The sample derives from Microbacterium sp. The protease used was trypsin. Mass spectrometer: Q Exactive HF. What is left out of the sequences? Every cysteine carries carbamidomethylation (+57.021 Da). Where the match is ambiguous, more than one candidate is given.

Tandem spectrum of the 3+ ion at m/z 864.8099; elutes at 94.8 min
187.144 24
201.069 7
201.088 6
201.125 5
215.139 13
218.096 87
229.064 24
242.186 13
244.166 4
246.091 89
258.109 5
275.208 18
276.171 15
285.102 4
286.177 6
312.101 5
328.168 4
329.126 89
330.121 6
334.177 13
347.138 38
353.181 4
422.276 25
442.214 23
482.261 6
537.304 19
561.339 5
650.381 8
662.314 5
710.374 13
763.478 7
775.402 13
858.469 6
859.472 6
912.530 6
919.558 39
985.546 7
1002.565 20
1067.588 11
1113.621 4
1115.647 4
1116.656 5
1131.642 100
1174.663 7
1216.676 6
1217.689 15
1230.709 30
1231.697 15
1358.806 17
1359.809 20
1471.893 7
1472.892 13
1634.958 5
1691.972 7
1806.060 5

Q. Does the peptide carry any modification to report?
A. No modification to report.

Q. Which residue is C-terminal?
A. K = lysine.

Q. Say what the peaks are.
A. y10 at 1131.64; b2 at 246.09; b3-18 at 329.13; a2 at 218.10; y8 at 919.56; b3 at 347.14; y11 at 1230.71; y3 at 422.28; int TI-28 at 187.14; b2-17 at 229.06; b4-18 at 442.21; y12+i at 1359.81; y4 at 537.30; y2 at 275.21; y12 at 1358.81; int FK at 276.17; int LGY at 334.18; int LK at 242.19; int TI at 215.14; y5 at 650.38; y6 at 763.48; y15 at 1691.97; y13 at 1471.89; int PDGVL at 482.26; int TIA at 286.18; int AE at 201.09; y14 at 1634.96; int EQ at 258.11; y10-18 at 1113.62

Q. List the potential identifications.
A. NMTIAEQLGYLKVPDGVLIDFKK 99%

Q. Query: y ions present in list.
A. y2, y3, y4, y5, y6, y8, y10, y11, y12, y13, y14 and y15.